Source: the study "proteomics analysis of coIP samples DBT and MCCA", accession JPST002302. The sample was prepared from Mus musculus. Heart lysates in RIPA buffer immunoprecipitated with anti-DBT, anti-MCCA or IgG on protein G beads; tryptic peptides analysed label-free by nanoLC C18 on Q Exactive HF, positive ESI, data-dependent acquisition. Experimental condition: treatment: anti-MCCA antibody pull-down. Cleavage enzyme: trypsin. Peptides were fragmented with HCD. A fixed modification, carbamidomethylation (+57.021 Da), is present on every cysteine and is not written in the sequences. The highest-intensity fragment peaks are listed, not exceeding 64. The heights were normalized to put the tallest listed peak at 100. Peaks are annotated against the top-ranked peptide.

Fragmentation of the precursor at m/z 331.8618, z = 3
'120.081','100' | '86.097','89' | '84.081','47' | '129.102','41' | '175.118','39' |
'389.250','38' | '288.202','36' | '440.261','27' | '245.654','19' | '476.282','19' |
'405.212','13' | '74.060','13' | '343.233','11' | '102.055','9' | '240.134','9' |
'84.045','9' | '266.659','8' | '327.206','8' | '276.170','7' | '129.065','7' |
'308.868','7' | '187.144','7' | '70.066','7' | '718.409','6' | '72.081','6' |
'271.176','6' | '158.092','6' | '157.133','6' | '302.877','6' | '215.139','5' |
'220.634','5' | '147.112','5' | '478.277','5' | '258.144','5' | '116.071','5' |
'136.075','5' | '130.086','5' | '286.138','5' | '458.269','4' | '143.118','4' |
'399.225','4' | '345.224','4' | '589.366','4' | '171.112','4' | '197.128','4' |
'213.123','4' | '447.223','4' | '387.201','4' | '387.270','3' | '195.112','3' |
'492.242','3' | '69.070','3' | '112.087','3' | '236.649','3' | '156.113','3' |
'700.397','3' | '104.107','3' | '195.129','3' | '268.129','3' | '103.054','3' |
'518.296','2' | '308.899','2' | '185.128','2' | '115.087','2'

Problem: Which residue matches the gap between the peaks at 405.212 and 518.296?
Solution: Measured gap 113.084 versus residue mass 113.084: a match to leucine or isoleucine (L/I).

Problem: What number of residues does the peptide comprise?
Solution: 8 amino acid residues.

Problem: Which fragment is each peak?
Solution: 175.12 y(1) +R, 288.20 y(2) +L, 389.25 y(3) +T, 195.13 y(3)^2, 476.28 y(4) +S, 589.37 y(5) +L, 197.13 y(5)^3, 718.41 y(6) +E, 276.17 b(2) +FK, 405.21 b(3) +E, 518.30 b(4) +L, 158.09 y(1)-NH3, 271.18 y(2)-NH3, 458.27 y(4)-H2O, 700.40 y(6)-H2O, 387.20 b(3)-H2O, 187.14 int. TL-CO, 215.14 int. TL, 240.13 int. KE-H2O, 258.14 int. KE, 74.06 Imm-T, 84.05 Imm-E-H2O, 84.08 Imm-K-NH3, 86.10 Imm-L/I, 102.06 Imm-E, 112.09 Imm-R-NH3, 120.08 Imm-F

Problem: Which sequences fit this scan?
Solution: FKELSTLR (near certain)